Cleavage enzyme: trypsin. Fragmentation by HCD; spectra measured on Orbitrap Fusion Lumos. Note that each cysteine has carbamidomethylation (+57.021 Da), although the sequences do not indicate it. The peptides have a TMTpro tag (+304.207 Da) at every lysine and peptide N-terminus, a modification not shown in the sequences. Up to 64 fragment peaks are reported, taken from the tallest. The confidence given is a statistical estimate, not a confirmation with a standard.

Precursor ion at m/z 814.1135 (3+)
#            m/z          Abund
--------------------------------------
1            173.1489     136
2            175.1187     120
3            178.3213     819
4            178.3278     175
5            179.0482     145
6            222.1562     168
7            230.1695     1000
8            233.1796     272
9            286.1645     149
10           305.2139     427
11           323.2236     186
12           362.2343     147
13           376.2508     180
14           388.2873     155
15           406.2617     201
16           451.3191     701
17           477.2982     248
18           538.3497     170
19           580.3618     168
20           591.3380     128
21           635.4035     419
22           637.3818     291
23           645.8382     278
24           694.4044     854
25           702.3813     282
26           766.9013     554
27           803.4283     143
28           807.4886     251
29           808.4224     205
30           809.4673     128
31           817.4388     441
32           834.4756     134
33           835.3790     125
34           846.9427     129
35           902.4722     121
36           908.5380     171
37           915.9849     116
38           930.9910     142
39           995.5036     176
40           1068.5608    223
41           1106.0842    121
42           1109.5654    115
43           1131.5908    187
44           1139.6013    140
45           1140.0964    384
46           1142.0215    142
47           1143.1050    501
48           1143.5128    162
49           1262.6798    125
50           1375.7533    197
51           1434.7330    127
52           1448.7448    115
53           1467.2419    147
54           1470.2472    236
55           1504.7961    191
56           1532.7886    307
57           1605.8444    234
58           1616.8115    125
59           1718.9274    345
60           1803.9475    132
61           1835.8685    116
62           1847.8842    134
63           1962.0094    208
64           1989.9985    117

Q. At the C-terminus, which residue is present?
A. Lysine [K].

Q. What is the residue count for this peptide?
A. It has 18 residues.

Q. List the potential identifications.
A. ASQSRPNSSALETLGGEK
Confidence: near certain, 99%

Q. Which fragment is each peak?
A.
  694.4044 y(4)
  451.3191 y(1)
  766.9013 b(12)++
  305.2139 cleaved tag
  1532.7886 b(12)
  637.3818 y(3)
  702.3813 b(11)++
  645.8382 b(10)++
  807.4886 y(5)
  1962.0094 a(17)
  808.4224 b(13)-H2O++
  1504.7961 a(12)
  376.2508 b(1)
  995.5036 b(17)++
  908.5380 y(6)
  580.3618 y(2)
  930.9910 b(16)++
  834.4756 b(5)
  1803.9475 b(15)
  591.3380 b(3)
  1616.8115 b(13)-NH3
  902.4722 b(15)++
  1989.9985 b(17)

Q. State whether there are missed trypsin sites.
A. Zero missed sites.

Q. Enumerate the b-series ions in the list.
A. b1, b3, b5, b10, b11, b12, b15, b16 and b17.

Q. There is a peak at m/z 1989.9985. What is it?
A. The peak at m/z 1989.9985 is the ion b(17), which here means the first 17 residues (ASQSRPNSSALETLGGE), charge 1+.

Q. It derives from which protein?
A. Serine/threonine-protein kinase 10 (STK10, O94804), residues 447 to 464.